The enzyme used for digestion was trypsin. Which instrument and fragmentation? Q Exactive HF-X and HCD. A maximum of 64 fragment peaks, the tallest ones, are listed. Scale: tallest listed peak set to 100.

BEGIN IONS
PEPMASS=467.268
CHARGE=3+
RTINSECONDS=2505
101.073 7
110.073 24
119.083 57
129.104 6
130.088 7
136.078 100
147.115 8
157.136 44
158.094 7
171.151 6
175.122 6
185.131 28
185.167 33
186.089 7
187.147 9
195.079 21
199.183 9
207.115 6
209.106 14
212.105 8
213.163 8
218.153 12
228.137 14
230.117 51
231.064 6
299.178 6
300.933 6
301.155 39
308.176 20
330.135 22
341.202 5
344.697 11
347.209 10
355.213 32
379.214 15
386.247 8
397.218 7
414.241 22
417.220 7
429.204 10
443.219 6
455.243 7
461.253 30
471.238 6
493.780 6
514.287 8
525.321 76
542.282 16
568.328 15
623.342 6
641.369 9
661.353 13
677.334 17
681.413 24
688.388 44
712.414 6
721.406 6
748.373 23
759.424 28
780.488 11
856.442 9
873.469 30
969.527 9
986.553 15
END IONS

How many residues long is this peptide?
A total of 13 residues.

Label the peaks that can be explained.
101.073 [immonium Q]; 110.073 [immonium H]; 129.104 [y1-H2O]; 130.088 [y1-NH3]; 136.078 [immonium Y]; 147.115 [y1]; 157.136 [int. AI-CO]; 158.094 [int. NA-CO]; 185.131 [int. AI]; 186.089 [int. NA]; 209.106 [int. HA]; 212.105 [b2-H2O]; 218.153 [y2]; 228.137 [int. LN]; 230.117 [b2]; 299.178 [int. LNA]; 301.155 [b3]; 308.176 [int. GLH]; 344.697 [y6++]; 355.213 [y3]; 379.214 [int. GLHA]; 386.247 [a4]; 397.218 [b4-NH3]; 414.241 [b4]; 471.238 [int. YGLH]; 493.780 [y9++]; 525.321 [y5]; 641.369 [b6]; 688.388 [y6]; 712.414 [b7]; 759.424 [y7]; 856.442 [y8-NH3]; 873.469 [y8]; 969.527 [y9-NH3]; 986.553 [y9]

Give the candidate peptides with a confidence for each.
TQAILNAYGLHAK
ID confidence: very high